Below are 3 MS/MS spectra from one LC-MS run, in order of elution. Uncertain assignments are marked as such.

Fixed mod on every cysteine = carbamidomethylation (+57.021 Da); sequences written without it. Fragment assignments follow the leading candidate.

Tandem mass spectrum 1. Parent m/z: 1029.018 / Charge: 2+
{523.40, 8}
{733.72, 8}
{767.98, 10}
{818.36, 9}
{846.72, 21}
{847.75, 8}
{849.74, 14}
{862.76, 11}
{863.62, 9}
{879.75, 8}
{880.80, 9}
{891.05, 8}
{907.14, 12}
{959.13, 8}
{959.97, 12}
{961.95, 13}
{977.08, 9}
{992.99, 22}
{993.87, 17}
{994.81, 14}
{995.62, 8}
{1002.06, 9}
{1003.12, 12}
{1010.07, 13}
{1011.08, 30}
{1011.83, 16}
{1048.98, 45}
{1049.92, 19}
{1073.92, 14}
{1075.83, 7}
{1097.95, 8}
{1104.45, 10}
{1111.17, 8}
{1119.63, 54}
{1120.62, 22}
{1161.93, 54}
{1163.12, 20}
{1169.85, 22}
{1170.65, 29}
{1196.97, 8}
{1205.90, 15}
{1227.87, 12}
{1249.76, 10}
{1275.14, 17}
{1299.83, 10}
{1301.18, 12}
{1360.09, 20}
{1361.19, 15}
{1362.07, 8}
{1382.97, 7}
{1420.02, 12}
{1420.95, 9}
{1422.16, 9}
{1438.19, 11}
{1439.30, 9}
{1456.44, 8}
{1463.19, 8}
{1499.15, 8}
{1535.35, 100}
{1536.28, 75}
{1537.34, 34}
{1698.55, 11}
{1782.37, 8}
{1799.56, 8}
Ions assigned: y7 at 733.72, y8 +L at 846.72, y9 +D at 961.95, y10 +S at 1048.98, y11 +L at 1161.93, y12 +I at 1275.14, y13 +Y at 1438.19, y15²⁺ +YP at 849.74, b4 at 523.40, b7-NH3 at 879.75, y8 M+1 at 847.75, y10 M+1 at 1049.92, y11 M+1 at 1163.12, y13 M+1 at 1439.30
Peptide: MNNYPYILSDLDGTISLK
Match probability: 95%
Elemental formula: C92H145N21O30S | Order not fixed by the main ion series: M1-N3, D12-K18

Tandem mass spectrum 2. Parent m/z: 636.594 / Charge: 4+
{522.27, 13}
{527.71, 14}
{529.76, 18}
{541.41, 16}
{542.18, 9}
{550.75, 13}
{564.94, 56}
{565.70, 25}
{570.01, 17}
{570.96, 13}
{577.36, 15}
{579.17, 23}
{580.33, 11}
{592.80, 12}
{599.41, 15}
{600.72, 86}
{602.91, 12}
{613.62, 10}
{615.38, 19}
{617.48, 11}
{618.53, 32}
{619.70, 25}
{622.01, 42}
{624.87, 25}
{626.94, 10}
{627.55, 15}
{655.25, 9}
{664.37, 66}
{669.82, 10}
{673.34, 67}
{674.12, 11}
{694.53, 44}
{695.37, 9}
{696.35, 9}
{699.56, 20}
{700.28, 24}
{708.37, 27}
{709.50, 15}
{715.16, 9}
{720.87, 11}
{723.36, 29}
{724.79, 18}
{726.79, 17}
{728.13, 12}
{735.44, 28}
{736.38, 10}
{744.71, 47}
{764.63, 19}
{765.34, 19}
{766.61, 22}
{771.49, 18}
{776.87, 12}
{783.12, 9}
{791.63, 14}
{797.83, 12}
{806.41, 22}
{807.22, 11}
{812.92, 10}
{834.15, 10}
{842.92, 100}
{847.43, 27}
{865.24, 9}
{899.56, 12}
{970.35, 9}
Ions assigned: y16²⁺ at 673.34, b14²⁺ at 694.53, y17²⁺ or y8-H2O at 708.37
Peptide: VVEGADLIFIAAGMGGGTGTGAAPVIAK
Match probability: 60%

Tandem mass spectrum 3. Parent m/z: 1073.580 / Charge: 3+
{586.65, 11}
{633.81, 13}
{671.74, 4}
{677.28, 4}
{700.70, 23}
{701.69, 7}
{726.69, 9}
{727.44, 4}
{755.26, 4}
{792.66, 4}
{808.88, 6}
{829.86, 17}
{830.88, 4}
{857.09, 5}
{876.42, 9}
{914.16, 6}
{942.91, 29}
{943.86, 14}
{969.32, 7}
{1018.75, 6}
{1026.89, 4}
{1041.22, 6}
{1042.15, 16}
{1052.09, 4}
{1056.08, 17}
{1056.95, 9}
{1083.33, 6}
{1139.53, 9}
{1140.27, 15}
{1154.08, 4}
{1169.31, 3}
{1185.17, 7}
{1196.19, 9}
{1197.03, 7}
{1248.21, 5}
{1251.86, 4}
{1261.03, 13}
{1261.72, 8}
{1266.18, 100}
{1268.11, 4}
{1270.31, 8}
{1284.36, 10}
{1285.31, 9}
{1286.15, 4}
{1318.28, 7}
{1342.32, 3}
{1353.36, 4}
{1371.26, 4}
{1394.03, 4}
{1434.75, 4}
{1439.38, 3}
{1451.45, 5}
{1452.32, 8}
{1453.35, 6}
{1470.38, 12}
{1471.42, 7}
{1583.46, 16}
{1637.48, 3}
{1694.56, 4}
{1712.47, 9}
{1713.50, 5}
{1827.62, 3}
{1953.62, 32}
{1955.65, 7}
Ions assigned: y5 at 586.65, y6 +N at 700.70, y7 +E at 829.86, y8 +L at 942.91, y11 +PII at 1266.18, y11²⁺ at 633.81, y12 +Q at 1394.03, b23²⁺ at 1139.53, y6 M+1 at 701.69, y7 M+1 at 830.88, y8 M+1 at 943.86
Peptide: IIGIDLGTTNSVVSVIEGGQPIILENPEGQR
Match probability: 60%

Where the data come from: Species listed for the study: Mycoplasmoides genitalium G37 and Mycoplasma mycoides subsp. capri str. GM12. The study tests whether the surface protein hexosylation system, which uses hexoses cleaved from exogenous oligosaccharides, is conserved in minimal-genome mycoplasmas, including the synthetic minimal bacterium JCVI-Syn3A. Membrane-enriched proteins were digested and analysed by LC-MS/MS to find hexosylated peptides and sites. Experimental condition: strain: JCVI-Syn3A; material: membrane-enriched cell fraction; genotype: synthetic minimal genome; medium: SP4 medium with 3 mg/mL maltose; time: stationary phase; extract: trypsin/Lys-C digest, C18 cleanup. enzyme=trypsin. Mass spectrometer used: LTQ Orbitrap Velos Pro. MS2 resolution: low (0.5 m/z tolerance).